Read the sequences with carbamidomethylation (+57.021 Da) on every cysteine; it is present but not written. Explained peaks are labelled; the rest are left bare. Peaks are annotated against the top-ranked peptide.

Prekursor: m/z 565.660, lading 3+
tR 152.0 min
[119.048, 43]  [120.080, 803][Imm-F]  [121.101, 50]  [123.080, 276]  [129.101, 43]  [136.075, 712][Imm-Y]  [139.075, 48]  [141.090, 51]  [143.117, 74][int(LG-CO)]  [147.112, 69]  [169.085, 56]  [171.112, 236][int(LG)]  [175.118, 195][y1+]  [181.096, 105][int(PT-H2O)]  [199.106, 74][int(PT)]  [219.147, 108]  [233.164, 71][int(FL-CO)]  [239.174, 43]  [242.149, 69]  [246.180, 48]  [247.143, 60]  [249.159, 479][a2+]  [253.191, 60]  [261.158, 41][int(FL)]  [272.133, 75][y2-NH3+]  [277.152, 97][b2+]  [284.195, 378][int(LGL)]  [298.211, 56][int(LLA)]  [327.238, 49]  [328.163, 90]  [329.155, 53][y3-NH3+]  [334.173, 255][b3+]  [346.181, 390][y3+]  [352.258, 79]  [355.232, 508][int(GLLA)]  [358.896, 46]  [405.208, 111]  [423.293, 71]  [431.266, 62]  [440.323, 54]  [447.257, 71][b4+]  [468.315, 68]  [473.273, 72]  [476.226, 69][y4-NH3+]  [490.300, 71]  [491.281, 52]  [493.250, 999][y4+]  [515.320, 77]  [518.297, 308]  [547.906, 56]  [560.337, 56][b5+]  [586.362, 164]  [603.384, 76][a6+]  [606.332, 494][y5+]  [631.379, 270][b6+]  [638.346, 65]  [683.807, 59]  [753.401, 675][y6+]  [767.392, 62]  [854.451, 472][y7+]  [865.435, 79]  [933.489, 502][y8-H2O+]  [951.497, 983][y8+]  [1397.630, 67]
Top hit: YLGLLAIPTFLFGNR, 0.99
Elemental formula: C83H127N19O19 | Monoisotopic mass: 1693.9556 Da | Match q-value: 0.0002 | From protein: Dolichyl-diphosphooligosaccharide--protein glycosyltransferase subunit 2 (MEDL_56107, A0A8S3UP20) | Position in protein: 584-598 | Precursor neutral mass: 1693.958 Da | Order not shown by the fragments: Y1-L2, G13-N14

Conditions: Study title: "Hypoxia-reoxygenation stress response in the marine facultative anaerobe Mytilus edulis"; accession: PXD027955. Material from Mytilus edulis was analysed. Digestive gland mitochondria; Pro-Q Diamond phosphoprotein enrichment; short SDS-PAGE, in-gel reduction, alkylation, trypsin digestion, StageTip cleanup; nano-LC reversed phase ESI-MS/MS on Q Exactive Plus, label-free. Proteins were cut into peptides with trypsin.